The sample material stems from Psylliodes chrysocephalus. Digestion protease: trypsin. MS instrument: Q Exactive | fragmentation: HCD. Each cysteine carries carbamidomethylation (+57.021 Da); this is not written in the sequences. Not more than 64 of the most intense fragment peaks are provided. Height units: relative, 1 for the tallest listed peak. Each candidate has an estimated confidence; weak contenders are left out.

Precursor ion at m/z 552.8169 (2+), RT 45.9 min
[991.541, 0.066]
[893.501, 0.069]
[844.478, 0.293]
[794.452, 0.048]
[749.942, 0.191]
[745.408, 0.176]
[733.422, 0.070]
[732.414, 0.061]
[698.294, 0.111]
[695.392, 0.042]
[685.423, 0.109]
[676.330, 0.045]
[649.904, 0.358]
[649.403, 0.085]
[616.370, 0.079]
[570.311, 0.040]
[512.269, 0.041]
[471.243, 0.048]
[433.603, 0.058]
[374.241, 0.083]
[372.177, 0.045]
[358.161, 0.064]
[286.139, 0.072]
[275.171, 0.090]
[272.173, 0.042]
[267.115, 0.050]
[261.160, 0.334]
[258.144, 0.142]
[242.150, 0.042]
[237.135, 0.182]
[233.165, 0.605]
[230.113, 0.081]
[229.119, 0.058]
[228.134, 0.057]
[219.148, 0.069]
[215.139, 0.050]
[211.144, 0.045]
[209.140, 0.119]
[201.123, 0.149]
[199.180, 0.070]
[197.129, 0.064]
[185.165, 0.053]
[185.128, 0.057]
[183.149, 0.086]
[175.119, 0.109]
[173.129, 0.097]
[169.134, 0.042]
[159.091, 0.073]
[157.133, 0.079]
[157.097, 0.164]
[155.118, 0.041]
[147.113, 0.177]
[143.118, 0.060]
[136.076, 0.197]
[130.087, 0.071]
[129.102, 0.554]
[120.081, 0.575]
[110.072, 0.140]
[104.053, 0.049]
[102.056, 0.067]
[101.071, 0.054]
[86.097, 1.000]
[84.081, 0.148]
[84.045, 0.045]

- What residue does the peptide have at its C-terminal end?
  That is lysine (K).

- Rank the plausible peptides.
  LFVEEIVQK, 99%

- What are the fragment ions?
  147.113 y1, 275.171 y2, 374.241 y3, 616.370 y5, 745.408 y6, 844.478 y7, 991.541 y8, 261.160 b2, 129.102 y1-H2O, 130.087 y1-NH3, 258.144 y2-NH3, 233.165 a2, 201.123 internal VE-CO, 228.134 internal VQ, 229.119 internal VE, 358.161 internal VEE, 372.177 internal EEI, 471.243 internal VEEI, 84.045 Imm-E-H2O, 84.081 Imm-K-NH3, 86.097 Imm-L/I, 101.071 Imm-Q, 102.056 Imm-E, 120.081 Imm-F

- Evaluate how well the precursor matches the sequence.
  The calculated value is m/z 552.8186, and the resulting error is -3.1 ppm.

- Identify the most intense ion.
  The annotation at m/z 86.097 is Imm-L/I, which stands for the immonium ion of leucine or isoleucine.